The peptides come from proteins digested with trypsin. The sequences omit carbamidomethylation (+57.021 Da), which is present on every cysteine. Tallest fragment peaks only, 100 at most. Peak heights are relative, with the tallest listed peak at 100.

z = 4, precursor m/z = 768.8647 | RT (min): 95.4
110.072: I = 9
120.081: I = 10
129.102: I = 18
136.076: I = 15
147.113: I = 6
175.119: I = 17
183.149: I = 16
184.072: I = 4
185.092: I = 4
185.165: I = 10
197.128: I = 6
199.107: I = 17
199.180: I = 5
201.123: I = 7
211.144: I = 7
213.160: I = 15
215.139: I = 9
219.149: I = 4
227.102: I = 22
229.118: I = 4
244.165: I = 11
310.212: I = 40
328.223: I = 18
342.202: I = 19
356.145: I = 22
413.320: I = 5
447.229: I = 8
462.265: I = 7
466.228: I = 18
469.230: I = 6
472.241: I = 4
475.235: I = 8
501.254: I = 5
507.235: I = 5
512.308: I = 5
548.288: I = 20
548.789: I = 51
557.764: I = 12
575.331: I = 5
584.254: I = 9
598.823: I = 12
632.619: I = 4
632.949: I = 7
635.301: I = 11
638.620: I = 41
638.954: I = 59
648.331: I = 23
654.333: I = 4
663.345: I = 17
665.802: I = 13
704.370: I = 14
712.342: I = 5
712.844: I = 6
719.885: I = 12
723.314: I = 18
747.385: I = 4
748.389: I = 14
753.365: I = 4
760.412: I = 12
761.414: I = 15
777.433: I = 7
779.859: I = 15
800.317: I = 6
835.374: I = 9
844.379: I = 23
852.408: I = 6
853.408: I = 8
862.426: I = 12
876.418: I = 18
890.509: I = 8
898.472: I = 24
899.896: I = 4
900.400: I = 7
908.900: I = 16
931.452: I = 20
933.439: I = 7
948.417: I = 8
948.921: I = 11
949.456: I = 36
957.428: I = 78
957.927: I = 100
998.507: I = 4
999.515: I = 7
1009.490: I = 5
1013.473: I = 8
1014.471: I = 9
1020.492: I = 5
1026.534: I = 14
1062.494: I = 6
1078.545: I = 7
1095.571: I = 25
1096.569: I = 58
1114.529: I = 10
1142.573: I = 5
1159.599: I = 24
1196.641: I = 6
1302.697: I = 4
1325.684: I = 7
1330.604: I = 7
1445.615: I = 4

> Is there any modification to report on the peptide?
Yes, as follows: deamidation on N17.

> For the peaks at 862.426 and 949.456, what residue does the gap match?
Gap 87.030: serine (S), residue mass 87.032.

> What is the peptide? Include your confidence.
KLDDYLNSPLPEEIDTN[Deamidated]THGDEKGSQR 98%

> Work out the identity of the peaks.
mz,ion
110.072,immonium H
136.076,immonium Y
175.119,y1
356.145,int(PEE)
447.229,y4
466.228,b8-H2O 2+
469.230,int(LPEE)
472.241,b4
475.235,b8 2+
507.235,y9 2+
557.764,y10 2+
575.331,y5
584.254,int(PEEID)
635.301,b5
638.620,y17 3+
638.954,y17 3+ M+1
665.802,y12 2+
704.370,y6
723.314,y13 2+
748.389,b6
779.859,y14 2+
835.374,y15-H2O 2+
844.379,y15 2+
862.426,b7
876.418,y8
899.896,y16-H2O 2+
900.400,y16-H2O 2+ M+1
908.900,y16 2+
931.452,b8-H2O
948.417,y17-H2O 2+
948.921,y17-NH3 2+
949.456,b8
957.428,y17 2+
957.927,y17 2+ M+1
1013.473,y9
1014.471,y9 M+1
1062.494,y19 2+
1114.529,y10
1142.573,b10-NH3
1159.599,b10
1330.604,y12
1445.615,y13

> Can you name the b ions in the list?
b4, b5, b6, b7, b8 and b10.